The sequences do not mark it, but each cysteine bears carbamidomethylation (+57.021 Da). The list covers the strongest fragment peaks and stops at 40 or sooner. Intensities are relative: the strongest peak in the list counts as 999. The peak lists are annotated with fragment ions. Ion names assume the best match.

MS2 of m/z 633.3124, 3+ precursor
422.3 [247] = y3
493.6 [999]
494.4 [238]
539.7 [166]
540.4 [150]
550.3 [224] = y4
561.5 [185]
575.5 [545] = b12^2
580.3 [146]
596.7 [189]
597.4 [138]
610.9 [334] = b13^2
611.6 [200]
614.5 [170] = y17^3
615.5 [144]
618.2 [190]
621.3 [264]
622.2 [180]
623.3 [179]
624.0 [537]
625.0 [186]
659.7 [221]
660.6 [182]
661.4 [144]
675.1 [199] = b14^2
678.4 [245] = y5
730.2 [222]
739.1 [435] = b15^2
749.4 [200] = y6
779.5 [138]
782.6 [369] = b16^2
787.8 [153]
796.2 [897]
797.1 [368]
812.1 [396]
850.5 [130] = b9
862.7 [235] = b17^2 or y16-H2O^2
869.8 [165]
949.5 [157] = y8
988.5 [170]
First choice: GVAHSVEGIVEAAQQSCR
Assignment confidence: confident, 99%
Molecular formula: C77H128N26O28S; Theoretical neutral mass: 1896.9112 Da; Bonds covered: 8 of 17; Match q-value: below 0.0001; Neutral mass: 1896.915 Da; Residues whose order the peaks leave open: V2-I9, E11-A12, C17-R18

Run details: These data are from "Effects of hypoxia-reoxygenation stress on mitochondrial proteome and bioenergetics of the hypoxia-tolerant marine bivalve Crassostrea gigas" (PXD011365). Species sampled: Magallana gigas. Sample details: material: gill mitochondria; extract: phosphoprotein-enriched mitochondrial proteins. Digest: trypsin. The fragment scans are low resolution (about ±0.5 m/z).